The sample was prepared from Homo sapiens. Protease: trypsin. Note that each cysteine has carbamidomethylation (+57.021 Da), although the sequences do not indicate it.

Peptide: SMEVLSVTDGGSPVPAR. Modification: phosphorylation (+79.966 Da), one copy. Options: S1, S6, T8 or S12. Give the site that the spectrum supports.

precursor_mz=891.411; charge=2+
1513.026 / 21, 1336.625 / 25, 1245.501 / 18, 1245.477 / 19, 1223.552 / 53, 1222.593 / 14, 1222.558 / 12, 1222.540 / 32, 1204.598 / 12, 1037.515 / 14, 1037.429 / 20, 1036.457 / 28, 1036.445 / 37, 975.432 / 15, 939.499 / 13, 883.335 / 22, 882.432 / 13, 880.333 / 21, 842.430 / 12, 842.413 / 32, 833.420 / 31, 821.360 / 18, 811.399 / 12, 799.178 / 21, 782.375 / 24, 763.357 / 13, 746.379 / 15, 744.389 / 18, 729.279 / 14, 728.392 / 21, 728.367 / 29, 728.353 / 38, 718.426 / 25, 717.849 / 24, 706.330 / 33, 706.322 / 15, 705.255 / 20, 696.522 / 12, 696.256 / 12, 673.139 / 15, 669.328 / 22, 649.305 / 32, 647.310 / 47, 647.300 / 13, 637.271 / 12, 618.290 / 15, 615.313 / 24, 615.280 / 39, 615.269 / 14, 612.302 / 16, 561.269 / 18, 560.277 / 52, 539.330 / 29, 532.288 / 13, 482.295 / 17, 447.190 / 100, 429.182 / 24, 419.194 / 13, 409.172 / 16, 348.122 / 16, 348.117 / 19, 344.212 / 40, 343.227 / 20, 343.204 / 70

The modification is on S12: SMEVLSVTDGGS(ph)PVPAR. ion(s): y6 at 706.330 and y7 at 763.357 | fits: S12 | does not fit: T8. What is seen for b6 at 647.310, y6 at 706.330 and y10 at 1036.445 fits S12 and does not fit S6. The observation of b4 at 447.190, b5 at 560.277 and b6 at 647.310 is consistent with S12 and inconsistent with S1.

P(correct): 90%
Not ruled out: SMEVLSVT(ph)DGGSPVPAR (5%)
Assignments (best match):
mz,ion
343.204,y3
348.122,b3
419.194,a4
429.182,b4-H2O
447.190,b4
539.330,y5
560.277,b5
647.310,b6
706.330,y6
717.849,y14(2+)
728.367,b7-H2O
746.379,b7
763.357,y7
782.375,y15(2+)
842.430,p-H3PO4(2+)
1036.445,y10
1222.540,y12